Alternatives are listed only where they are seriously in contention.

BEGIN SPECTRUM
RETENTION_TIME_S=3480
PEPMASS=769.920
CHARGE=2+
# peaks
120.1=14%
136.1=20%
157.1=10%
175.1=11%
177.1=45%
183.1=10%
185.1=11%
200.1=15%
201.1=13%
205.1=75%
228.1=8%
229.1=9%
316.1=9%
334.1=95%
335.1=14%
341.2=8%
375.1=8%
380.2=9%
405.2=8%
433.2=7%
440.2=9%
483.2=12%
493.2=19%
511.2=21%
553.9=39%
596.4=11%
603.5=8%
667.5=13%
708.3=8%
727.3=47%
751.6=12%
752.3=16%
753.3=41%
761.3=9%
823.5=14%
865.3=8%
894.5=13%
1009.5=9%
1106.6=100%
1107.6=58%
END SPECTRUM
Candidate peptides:
- GFEVPDAGVAIQLSK[Label:13C(6)15N(2)] | 99%
Formula: C63[13C]6H111N15[15N]2O22
Matched intensity: 61%
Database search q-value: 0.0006
Protein: Myosin-2 (MYO2, P19524)
Peak annotations: 1106.6 (y(11)) | 334.1 (b(3)) | 205.1 (b(2)) | 1107.6 (y(11) iso1) | 177.1 (a(2)) | 553.9 (y(11)++) | 120.1 (F immonium) | 823.5 (y(8)) | 667.5 (y(6)) | 894.5 (y(9)) | 483.2 (y(4)) | 596.4 (y(5)) | 316.1 (b(3)-H2O) | 1009.5 (y(10)) | 603.5 (y(12)++) | 405.2 (a(4)) | 433.2 (b(4))

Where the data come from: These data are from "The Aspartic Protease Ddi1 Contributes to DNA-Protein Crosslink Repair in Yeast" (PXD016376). Biological source: Saccharomyces cerevisiae. Sample conditions: material: chromatin fraction. The digest was prepared with trypsin. Peptides were fragmented with HCD and the spectra were recorded on Orbitrap Fusion. Fragment tolerance: 0.5 m/z.